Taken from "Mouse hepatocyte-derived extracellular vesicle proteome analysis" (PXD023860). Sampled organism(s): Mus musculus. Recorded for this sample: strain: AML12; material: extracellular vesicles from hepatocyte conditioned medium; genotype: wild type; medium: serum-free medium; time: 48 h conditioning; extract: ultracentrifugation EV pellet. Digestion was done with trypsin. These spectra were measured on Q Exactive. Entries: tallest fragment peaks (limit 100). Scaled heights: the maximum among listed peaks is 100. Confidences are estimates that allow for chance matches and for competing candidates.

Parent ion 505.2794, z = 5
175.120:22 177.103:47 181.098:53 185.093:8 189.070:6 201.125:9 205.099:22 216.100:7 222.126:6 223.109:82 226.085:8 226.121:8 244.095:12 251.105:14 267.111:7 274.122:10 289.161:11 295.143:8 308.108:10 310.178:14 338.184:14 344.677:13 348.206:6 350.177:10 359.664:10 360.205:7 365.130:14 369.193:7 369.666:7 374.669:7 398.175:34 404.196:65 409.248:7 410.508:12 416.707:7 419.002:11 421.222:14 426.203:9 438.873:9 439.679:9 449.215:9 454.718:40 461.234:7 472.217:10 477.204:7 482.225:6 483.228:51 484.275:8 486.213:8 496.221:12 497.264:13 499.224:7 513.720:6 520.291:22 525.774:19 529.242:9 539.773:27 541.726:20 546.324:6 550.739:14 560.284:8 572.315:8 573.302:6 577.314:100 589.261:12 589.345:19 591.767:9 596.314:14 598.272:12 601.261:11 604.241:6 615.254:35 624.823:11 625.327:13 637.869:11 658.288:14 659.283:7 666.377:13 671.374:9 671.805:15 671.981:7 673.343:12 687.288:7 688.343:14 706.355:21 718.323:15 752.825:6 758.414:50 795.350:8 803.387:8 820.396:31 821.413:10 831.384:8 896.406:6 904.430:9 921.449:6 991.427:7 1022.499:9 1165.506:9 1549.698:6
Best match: RAEDEH[Carbamidomethyl]LGILGPPIHANVGDKVK
Conf.: doubtful
Also possible: [Carbamidomethyl]-RAEDEHLGILGPPIHANVGDKVK, doubtful; RAE[Carbamidomethyl]DEHLGILGPPIHANVGDKVK, doubtful; RAEDE[Carbamidomethyl]HLGILGPPIHANVGDKVK, doubtful
Assignments, taking the likeliest candidate: {"b6++": 398.175, "b7++": 454.718, "b4": 472.217, "b8++": 483.228, "y9++": 484.275, "b9++": 539.773, "y5": 546.324, "y11++": 589.345, "b10++": 596.314, "b5": 601.261, "b11++": 624.823, "b11++ 13C": 625.327, "y12++": 637.869, "y13++": 666.377, "b12++": 673.343, "b6": 795.350}